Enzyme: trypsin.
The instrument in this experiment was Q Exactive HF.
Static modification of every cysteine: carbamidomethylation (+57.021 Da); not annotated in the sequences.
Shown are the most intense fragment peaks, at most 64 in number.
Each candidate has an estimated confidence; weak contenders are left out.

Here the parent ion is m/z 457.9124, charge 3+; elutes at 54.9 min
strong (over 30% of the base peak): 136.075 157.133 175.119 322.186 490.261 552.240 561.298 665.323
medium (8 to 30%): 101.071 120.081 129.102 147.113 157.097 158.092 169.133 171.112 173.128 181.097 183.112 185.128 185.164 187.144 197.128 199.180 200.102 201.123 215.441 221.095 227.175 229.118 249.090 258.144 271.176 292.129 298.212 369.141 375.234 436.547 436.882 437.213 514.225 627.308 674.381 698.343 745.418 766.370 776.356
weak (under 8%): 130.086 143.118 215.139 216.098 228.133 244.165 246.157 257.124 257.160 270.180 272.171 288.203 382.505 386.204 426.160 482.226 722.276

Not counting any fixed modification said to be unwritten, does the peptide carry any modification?
No.

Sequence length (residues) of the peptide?
A total of 13 residues.

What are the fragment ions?
147.113 -> y1, 490.261 -> y4, 561.298 -> y5, 674.381 -> y6, 745.418 -> y7, 200.102 -> b2, 514.225 -> b5, 627.308 -> b6, 698.343 -> b7, 129.102 -> y1-H2O, 130.086 -> y1-NH3, 257.160 -> y2-H2O, 258.144 -> y2-NH3, 386.204 -> y3-NH3, 426.160 -> b4-NH3, 298.212 -> int(LAL), 101.071 -> imm Q

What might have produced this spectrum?
AQQDALALASQQK (prob. 0.99)

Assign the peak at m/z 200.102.
The peak at m/z 200.102 is b2: the first 2 residues (AQ), charge 1+.

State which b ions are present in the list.
b2, b5, b6 and b7.

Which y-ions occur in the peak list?
y1, y4, y5, y6 and y7.

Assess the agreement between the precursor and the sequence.
The calculated value is m/z 457.9124, and the resulting error is 0.0 ppm.